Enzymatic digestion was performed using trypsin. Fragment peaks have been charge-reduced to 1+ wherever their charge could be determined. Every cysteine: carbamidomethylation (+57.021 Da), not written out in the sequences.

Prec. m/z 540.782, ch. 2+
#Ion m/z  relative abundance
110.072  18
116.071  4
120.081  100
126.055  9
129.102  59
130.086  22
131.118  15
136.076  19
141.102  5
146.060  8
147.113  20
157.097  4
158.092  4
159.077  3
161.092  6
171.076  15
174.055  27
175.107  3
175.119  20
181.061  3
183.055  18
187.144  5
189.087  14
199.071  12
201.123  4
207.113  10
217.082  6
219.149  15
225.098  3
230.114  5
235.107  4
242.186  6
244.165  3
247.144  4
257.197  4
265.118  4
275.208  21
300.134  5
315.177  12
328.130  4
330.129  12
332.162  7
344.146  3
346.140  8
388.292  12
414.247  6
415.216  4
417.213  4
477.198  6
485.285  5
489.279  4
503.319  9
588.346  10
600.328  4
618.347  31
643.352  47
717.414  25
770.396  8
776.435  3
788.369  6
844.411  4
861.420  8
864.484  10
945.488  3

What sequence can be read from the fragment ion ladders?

For the precursor at m/z 540.782 in charge state 2+, the neutral mass is 1079.549 Da.

y ladder (C-terminus first), start = water + proton (19.018):
y1 147.113: +128.095 = K
y2 275.208: +128.095 = K
y3 388.292: +113.084 = L/I
y4 503.319: +115.027 = D
y5 618.347: +115.028 = D
y6 717.414: +99.067 = V
y7 864.484: +147.070 = F
Taking the last y ion from MH+ leaves 216.07 = a gap that may be D + T, or E + S (this step gives no order)

These singly charged ions give only part of the sequence: [216.07]FVDDLKK. Each L may be isoleucine.

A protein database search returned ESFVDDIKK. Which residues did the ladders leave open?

- ES: calculated 216.075, observed 216.07
The peptide's calculated mass is 1079.550 Da.

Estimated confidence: 99%
Annotation:
ion	m/z
immonium F	120.081
y1-H2O	129.102
y1-NH3	130.086
y1	147.113
a2	189.087
b2-H2O	199.071
b2	217.082
y2-H2O	257.197
y2	275.208
internal-VDD	330.129
internal-DDI	344.146
b3-H2O	346.140
y3	388.292
internal-FVDD	477.198
y4	503.319
y5	618.347
y6	717.414
y7	864.484